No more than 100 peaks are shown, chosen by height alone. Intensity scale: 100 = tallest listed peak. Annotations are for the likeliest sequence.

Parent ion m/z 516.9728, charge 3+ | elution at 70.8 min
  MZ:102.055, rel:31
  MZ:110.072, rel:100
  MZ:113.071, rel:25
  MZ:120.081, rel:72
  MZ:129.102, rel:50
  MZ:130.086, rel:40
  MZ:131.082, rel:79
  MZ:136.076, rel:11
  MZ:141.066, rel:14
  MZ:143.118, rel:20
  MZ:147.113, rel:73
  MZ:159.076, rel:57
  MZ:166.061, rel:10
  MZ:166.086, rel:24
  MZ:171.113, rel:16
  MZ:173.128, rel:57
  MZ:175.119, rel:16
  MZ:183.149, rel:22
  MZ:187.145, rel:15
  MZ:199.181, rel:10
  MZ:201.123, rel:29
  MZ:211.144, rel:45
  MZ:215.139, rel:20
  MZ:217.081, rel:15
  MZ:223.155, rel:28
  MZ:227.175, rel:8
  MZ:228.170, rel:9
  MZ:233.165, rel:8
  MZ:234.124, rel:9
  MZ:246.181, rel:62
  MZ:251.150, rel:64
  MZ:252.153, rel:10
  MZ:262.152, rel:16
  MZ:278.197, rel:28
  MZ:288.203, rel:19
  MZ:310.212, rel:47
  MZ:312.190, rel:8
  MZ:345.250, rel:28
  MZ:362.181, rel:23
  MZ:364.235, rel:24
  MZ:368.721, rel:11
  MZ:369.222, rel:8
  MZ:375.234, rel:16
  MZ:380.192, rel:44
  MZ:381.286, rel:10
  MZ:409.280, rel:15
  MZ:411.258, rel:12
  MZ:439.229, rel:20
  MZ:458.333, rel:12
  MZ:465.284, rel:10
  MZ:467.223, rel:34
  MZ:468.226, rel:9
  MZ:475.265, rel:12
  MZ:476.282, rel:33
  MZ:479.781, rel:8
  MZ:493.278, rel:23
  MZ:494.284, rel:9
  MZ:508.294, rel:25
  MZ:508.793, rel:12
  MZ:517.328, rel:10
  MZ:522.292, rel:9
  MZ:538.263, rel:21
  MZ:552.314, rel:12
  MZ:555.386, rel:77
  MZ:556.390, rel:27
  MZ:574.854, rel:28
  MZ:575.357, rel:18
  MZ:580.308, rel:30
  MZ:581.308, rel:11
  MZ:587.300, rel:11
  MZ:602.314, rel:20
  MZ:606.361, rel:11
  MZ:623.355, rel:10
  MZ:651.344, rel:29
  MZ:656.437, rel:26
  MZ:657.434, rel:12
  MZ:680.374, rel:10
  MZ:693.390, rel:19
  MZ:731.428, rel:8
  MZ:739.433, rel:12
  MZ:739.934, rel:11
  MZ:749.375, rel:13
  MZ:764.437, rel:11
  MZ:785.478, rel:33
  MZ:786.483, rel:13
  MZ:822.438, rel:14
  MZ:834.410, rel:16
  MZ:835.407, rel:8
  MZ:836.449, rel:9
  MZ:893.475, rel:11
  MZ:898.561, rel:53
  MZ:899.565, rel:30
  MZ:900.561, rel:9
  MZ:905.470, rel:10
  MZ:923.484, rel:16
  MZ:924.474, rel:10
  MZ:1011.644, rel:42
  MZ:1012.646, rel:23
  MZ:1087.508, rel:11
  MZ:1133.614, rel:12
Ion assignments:
ion	m/z
y1+	147.113
y2+	246.181
y3+	345.250
y3++	173.128
y4+	458.333
y5+	555.386
y5++	278.197
y6+	656.437
y7+	785.478
y8+	898.561
y9+	1011.644
y10++	574.854
y13++	739.433
b2+	159.076
b5+	538.263
b6+	651.344
b7+	764.437
b8+	893.475
y1-H2O+	129.102
y1-NH3+	130.086
y2-H2O+	228.170
b2-H2O+	141.066
a2+	131.082
a6+	623.355
int. PL-CO	183.149
int. LL-CO	199.181
int. PL	211.144
int. SE	217.081
int. LH-CO	223.155
int. LL	227.175
int. LH	251.150
int. PLV	310.212
int. TPL	312.190
int. ELH-H2O	362.181
int. LHL	364.235
int. ELH	380.192
int. PLVV	409.280
int. TPLV	411.258
int. SELH	467.223
int. ELHL	493.278
imm E	102.055
imm H	110.072
int. LH isotope	252.153
int. SELH isotope	468.226
int. ELHL isotope	494.284
y5+ isotope	556.390
y10++ isotope	575.357
y6+ isotope	657.434
y13++ isotope	739.934
y7+ isotope	786.483
y8+ isotope	899.565
y8+ 2nd isotope	900.561
y9+ isotope	1012.646
Candidate: ASELHLLETPLVVK 0.99
Mods: none | Monoisotopic mass: 1547.8923 Da | Precursor mass error: +2.8 ppm | Matched intensity: 68% | Cleavages seen: 12 of 13 | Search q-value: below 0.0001 | Order taken from the database: E3-L4

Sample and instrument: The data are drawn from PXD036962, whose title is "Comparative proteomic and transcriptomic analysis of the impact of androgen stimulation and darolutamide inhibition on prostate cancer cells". The sample material stems from Homo sapiens. The sample was digested using trypsin. The spectra come from Q Exactive Plus, and fragmentation was by HCD.